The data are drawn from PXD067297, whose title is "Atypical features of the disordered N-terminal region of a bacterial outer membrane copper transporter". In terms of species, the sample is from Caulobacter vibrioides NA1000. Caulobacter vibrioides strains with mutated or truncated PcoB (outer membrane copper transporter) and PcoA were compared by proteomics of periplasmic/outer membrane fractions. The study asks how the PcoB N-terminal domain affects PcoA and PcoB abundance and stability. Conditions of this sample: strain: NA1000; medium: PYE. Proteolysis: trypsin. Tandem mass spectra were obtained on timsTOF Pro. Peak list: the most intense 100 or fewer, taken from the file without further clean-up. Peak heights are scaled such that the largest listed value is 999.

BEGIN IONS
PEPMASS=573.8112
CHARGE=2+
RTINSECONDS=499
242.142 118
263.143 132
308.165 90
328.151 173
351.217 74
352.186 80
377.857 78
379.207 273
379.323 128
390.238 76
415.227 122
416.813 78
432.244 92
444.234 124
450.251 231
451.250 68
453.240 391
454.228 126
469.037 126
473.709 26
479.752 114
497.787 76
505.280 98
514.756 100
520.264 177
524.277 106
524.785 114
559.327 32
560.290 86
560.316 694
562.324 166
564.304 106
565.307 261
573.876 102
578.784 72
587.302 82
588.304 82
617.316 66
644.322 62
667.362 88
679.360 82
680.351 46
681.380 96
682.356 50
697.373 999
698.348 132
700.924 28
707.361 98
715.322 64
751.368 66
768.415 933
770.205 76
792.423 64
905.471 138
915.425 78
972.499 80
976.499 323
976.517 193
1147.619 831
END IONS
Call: VAAHAHGASGIR (near certain, 99%)
PTMs: none; Elemental formula: C48H79N19O14; Calculated mass: 1145.6054 Da; Share of listed intensity explained: 52%; Bonds covered: 8 of 11; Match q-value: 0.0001; Organism: Caulobacter vibrioides; Observed mass: 1145.608 Da; Residues whose order the peaks leave open: A8-I11
Annotated peaks: y7 697.37, y8 768.42, y6 560.32, y9++ 453.24, y10 976.50, b4 379.21, parent-NH3++ 565.31, b5 450.25, y9 905.47, y9-H2O++ 444.23, y4-NH3 415.23, y10-H2O++ 479.75, y11++ 524.28, b6 587.30, y7-H2O 679.36, b11 972.50, b7 644.32, y7-NH3 680.35